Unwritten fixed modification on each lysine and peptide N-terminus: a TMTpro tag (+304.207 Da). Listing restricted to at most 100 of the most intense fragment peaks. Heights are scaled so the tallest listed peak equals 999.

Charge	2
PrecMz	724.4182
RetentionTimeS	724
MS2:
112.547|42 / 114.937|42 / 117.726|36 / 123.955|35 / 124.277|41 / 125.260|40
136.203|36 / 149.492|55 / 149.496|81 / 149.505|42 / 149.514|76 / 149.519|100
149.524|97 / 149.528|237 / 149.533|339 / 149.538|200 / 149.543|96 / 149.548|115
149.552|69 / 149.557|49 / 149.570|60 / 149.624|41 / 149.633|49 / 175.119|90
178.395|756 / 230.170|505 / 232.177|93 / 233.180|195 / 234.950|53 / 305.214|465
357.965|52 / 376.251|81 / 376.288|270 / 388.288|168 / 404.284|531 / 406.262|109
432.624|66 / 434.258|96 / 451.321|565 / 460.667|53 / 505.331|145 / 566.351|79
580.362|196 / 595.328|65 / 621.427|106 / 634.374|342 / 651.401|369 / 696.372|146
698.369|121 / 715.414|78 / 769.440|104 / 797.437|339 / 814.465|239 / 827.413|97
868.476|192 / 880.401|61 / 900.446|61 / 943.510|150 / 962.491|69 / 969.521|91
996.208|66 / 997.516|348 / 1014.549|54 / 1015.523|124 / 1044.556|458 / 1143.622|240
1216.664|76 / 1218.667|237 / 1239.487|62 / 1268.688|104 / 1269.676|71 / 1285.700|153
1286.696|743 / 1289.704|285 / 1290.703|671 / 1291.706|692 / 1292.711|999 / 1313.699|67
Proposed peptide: VTEYAEK
Reliability: 0.99
Other possibilities: none in contention
Mods: only the fixed ones
Formula: C53[13C]14H108N10[15N]4O20
Calculated mass: 1446.8215 Da
Matched intensity: 33%
Bond coverage: 6 of 6
Source protein: V-type proton ATPase catalytic subunit A (VMA1, P17255)
Protein's organism: Saccharomyces cerevisiae
Precursor neutral mass: 1446.822 Da
Peak labels: y1 +K 451.321, y2 +E 580.362, y3 +A 651.401, y4 +Y 814.465, y5 +E 943.510, y6 +T 1044.556, b1 +V 404.284, b2 +T 505.331, b3 +E 634.374, b4 +Y 797.437, b5 +A 868.476, b6 +E 997.516, a1 376.288, a4 769.440, a6 969.521, p-H2O(2+) 715.414, tag ion 305.214

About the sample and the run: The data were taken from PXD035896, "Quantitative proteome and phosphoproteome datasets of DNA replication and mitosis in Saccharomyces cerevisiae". The sample material stems from Saccharomyces cerevisiae. Recorded for this sample: strain: W303; material: cells; genotype: wild type; medium: YEPD (yeast extract, peptone, glucose); method: TMT isobaric labelling. For digestion, trypsin was used. Precursors were fragmented using HCD.